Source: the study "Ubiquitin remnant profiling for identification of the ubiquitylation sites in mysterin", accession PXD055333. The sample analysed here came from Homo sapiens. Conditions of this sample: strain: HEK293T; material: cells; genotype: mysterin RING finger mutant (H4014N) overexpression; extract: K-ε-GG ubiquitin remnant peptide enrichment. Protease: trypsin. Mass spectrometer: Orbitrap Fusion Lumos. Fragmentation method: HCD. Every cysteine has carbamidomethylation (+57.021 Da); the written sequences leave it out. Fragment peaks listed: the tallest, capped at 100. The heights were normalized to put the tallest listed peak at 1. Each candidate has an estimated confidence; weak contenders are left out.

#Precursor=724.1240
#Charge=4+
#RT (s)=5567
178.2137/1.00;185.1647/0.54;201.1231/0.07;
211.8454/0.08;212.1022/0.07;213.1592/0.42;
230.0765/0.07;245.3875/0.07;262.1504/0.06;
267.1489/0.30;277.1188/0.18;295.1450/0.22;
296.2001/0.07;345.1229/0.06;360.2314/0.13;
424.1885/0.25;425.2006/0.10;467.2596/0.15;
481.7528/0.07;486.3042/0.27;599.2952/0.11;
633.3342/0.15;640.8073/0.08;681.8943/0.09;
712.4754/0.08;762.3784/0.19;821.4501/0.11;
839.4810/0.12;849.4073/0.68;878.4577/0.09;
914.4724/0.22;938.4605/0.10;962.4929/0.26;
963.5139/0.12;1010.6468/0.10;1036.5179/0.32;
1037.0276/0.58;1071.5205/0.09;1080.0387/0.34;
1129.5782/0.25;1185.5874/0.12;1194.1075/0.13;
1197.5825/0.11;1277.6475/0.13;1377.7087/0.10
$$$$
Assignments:
- a(2)+, 185.1647
- int. LS, 201.1231
- b(2)+, 213.1592
- y(2)+, 262.1504
- int. FF-CO, 267.1489
- int. FE, 277.1188
- int. FF, 295.1450
- b(3)+, 360.2314
- int. FFE, 424.1885
- y(6)++, 425.2006
- y(7)++, 481.7528
- y(4)+, 633.3342
- y(5)+, 762.3784
- y(6)+, 849.4073
- y(15)++, 938.4605
- y(7)+, 962.4929
- y(17)++, 1036.5179
- y(17)++ isotope, 1037.0276
- y(18)-NH3++, 1071.5205
- y(18)++, 1080.0387
- y(19)++, 1129.5782
- y(20)-NH3++, 1185.5874
- y(20)++, 1194.1075
- y(10)+, 1277.6475
Peptide matches:
1. LVFFEVSPVSFHQVSEVLSEEK[GG]SR [99%]
PTMs: a diglycine remnant of ubiquitin on K22
Elemental formula: C131H201N33O41
Calculated mass: 2892.4658 Da
Precursor error: +0.4 ppm
Explained intensity: 64%
Cleavages seen: 13 of 23
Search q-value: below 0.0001
Neutral mass: 2892.467 Da
Order not shown by the fragments: L1-V2, P8-V9, S10-V14, S15-V17, E21-K22, S23-R24